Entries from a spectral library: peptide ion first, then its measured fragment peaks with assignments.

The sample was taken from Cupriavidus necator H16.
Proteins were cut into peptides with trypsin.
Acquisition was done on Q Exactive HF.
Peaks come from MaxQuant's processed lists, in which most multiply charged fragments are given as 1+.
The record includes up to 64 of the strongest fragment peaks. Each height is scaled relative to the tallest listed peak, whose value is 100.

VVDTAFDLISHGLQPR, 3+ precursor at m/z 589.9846
100.076 3
101.072 3 Q immonium
110.072 5 H immonium
120.081 21 F immonium
129.103 7
136.076 5
141.103 4
144.066 3
145.097 5 internal-TA-CO
158.785 3
171.149 100 a2
173.093 7 internal-TA
175.119 6 y1
180.706 3
189.087 8 internal-DT-CO
191.118 7
199.071 19 internal-DT-H2O
199.145 19 b2
201.124 7 internal-IS
215.103 4 internal-VD
217.083 8 internal-DT
235.018 3
255.145 4 y2-NH3
263.103 6 internal-FD
270.108 21 internal-DTA-H2O
272.172 15 y2
288.121 8 internal-DTA
314.170 4 b3
316.148 4 internal-VDT
334.140 10 internal-AFD
342.209 3
400.231 4 y3
432.265 3
435.186 5 internal-DTAF
447.220 4
513.320 3 y4
522.225 3
550.212 4
565.360 4
565.466 3
570.336 15 y5
707.398 17 y6
776.409 4 y7-H2O
794.427 38 y7
863.425 3
907.505 16 y8
1020.602 5 y9
1135.617 15 y10
1282.704 4 y11
Assignment confidence: confident

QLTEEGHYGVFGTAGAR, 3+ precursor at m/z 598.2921
101.072 26 a1
102.056 11 E immonium
103.055 9
110.072 93 H immonium
112.088 6 R-NH3 immonium
115.087 7
116.071 6
120.081 100 F immonium
125.866 5
129.066 18 internal-AG
129.103 37
136.076 57 Y immonium
138.532 5
141.066 13 internal-GT-H2O
143.118 49
147.113 14
152.108 6
155.082 10
155.117 6
158.092 12 y1-NH3
159.077 7 internal-GT
167.093 10 internal-GH-CO
169.134 11
171.113 15
173.129 83
175.119 34 y1
178.062 6
183.149 5
187.145 17 internal-LT-CO
195.088 9 internal-GH
196.146 27
197.128 43 internal-LT-H2O
201.123 16
205.098 8 internal-FG
211.849 10
211.872 15
213.086 6 internal-TE-H2O
214.155 46 a2
215.139 7 internal-LT
224.140 13 b2-H2O
225.124 12 b2-NH3
231.097 11 internal-TE
242.150 13 b2
251.153 6
284.269 5
286.148 6 y3-NH3
303.179 17 y3
324.130 7 internal-EGH
326.172 9 b3-NH3
329.189 6
372.226 13
374.213 11 y4
475.259 9 y5
519.291 10
526.227 11
532.286 40 y6
679.353 51 y7
750.337 7
767.171 6
777.358 8 b7-H2O
835.439 47 y9
995.493 27
998.523 28 y10
999.487 11
Assignment confidence: confident

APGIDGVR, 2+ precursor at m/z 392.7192
102.055 6
102.462 3
110.072 5
112.087 4 R-NH3 immonium
114.092 9
115.087 4
116.072 3
127.087 12 internal-PG-CO
127.736 3
129.103 20
130.087 8
136.076 5
141.102 57 a2
143.118 13 internal-GI-CO
147.113 14
149.023 80
155.082 40 internal-PG
157.070 3
158.093 11 y1-NH3
159.076 6
167.034 7
169.097 27 b2
171.113 12 internal-GI
175.119 28 y1
185.165 21
187.071 7
212.023 8
213.160 3
226.120 8 b3
240.171 3
246.180 3
258.109 7
259.751 3
268.166 5 internal-PGI
271.181 3
286.141 4 internal-GID
300.154 3
310.502 2
311.208 3
314.182 4 y3-NH3
329.146 11
331.208 53 y3
333.188 4
357.200 14 y7 2+
383.198 4
446.237 30 y4
459.294 3
497.284 3
517.572 3
559.322 13 y5
574.320 8
616.342 100 y6
621.296 3
687.410 5
713.391 5 y7
Assignment confidence: confident

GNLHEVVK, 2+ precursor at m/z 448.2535
102.056 12 E immonium
102.703 4
110.072 77 H immonium
119.641 4
127.050 39
129.102 84 y1-H2O
130.086 100 y1-NH3
138.018 4
147.113 82 y1
149.023 26
155.045 21 b2-NH3
172.072 51 b2
197.128 9
197.597 4
210.859 13
210.883 8
215.139 12
239.114 5 internal-HE-CO
246.181 13 y2
247.160 4
251.151 8 internal-LH
267.109 21 internal-HE
348.168 12 internal-HEV-H2O
366.178 10 internal-HEV
377.192 8
380.194 5 internal-LHE
394.222 7 a4
405.191 5 b4-NH3
422.214 9 b4
465.244 9 internal-HEVV
474.293 10 y4
523.264 5 a5
534.227 5 b5-NH3
551.258 15 b5
611.350 19 y5
619.291 4
622.333 8 a6
650.324 15 b6
Assignment confidence: confident